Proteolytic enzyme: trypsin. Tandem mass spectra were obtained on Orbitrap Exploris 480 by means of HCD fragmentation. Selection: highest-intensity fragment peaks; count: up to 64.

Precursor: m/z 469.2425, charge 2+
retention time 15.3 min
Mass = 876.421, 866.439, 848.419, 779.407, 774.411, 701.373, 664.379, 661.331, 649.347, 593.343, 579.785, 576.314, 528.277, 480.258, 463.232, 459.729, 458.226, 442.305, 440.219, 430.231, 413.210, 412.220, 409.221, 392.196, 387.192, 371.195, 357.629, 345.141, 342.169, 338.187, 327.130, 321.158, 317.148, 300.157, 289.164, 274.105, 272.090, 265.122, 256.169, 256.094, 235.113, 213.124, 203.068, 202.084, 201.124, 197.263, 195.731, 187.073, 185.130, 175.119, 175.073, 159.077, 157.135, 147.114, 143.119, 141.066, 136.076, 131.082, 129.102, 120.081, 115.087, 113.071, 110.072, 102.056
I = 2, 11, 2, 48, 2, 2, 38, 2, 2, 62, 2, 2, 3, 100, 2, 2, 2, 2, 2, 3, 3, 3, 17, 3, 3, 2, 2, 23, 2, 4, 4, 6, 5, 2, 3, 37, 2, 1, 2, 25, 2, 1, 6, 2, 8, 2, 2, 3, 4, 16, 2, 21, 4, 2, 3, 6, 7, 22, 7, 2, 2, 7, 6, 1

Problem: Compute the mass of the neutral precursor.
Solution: The neutral mass is 936.470 Da, from (m/z − 1.00728) × 2.

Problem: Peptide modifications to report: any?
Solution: No reportable modification.

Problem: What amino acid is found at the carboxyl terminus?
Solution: Residue: arginine (R).

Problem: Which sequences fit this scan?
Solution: {"ASDAIAAYR": "99%"}

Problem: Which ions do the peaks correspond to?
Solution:
y1	175.119
y2	338.187
y3	409.221
y4	480.258
y5	593.343
y6	664.379
y7	779.407
y8	866.439
b2	159.077
b3	274.105
b4	345.141
b5	458.226
y2-NH3	321.158
y3-NH3	392.196
y4-NH3	463.232
y5-NH3	576.314
b2-H2O	141.066
b3-H2O	256.094
b4-H2O	327.130
b5-H2O	440.219
a2	131.082
a4	317.148
a5	430.231
internal AI-CO	157.135
internal SD-CO	175.073
internal AI	185.130
internal DA	187.073
internal SD	203.068
internal DAI	300.157
internal DAIA	371.195
imm(Y)	136.076

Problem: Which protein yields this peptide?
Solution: Pimeloyl-ACP methyl ester carboxylesterase (SAMN02745219_00895, A0A1M6DFB6, Desulfofundulus thermosubterraneus), residues 68 to 76.

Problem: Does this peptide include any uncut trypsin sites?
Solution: None were missed.